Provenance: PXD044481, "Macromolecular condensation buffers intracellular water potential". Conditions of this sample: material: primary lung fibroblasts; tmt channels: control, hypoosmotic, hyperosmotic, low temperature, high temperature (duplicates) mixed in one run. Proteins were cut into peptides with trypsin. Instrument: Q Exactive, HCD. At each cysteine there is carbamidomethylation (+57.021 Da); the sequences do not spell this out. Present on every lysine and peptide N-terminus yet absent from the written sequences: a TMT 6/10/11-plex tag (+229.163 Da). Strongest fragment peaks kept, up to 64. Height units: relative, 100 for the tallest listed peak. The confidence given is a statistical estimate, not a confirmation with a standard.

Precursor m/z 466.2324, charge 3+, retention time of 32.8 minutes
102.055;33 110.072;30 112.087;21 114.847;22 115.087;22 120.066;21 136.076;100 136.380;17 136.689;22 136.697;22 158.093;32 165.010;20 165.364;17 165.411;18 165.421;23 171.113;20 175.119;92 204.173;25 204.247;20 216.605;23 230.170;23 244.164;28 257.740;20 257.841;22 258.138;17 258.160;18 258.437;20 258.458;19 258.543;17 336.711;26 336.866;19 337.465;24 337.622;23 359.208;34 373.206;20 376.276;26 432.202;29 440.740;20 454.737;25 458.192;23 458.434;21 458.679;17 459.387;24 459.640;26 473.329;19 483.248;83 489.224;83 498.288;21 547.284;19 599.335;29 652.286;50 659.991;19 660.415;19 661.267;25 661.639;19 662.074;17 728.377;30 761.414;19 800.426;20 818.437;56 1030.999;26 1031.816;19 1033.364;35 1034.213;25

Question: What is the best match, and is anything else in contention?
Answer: RETEYGPCR (confidence 0.99)

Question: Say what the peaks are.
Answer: [(136.08, "Y immonium"), (175.12, "y1"), (489.22, "y4"), (483.25, "b6^2+"), (652.29, "y5"), (102.06, "E immonium"), (158.09, "y1-NH3"), (728.38, "b4-NH3"), (599.34, "b3-NH3"), (432.20, "y3"), (454.74, "b5^2+"), (216.61, "y3^2+"), (230.17, "intact tag"), (112.09, "R-NH3 immonium"), (498.29, "b2-NH3"), (373.21, "b4^2+"), (258.16, "b2^2+")]

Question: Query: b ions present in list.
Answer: b2, b4, b5 and b6.